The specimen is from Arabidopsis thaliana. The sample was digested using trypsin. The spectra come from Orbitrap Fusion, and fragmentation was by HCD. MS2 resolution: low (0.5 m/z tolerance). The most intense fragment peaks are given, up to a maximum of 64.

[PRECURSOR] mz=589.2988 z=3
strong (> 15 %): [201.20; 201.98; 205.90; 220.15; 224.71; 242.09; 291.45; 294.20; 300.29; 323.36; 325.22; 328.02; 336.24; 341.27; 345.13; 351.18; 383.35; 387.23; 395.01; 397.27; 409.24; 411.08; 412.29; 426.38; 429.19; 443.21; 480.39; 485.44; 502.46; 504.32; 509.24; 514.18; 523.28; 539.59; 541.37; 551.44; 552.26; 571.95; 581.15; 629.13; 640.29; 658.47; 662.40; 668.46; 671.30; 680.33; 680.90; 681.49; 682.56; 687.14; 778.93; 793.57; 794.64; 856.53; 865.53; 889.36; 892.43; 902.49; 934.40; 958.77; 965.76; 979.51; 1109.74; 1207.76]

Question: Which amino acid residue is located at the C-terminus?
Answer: It is lysine (K).

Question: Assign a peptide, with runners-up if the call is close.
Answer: SLISSAVEDALEAADFK
Conf.: near certain, 99%

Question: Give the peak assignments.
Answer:
294.20,y2+
409.24,y3+
480.39,y4+
551.44,y5+
680.33,y6+
793.57,y7+
397.27,y7++
979.51,y9+
1207.76,y11+
201.20,b2+
658.47,b7+
902.49,b9+
383.35,b4-H2O+
541.37,b6-H2O+
640.29,y12++ or b7-H2O+
794.64,y7+ isotope

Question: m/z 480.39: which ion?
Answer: m/z 480.39 is y4+: the last 4 residues (ADFK), charge 1+.

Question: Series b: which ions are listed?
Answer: b2, b7 and b9.

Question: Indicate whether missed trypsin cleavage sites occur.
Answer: None present.

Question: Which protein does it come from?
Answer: DExH-box ATP-dependent RNA helicase DExH3 (At1g48650, F4HYJ7), residues 526 to 542 (other genes whose proteins hold it: 2).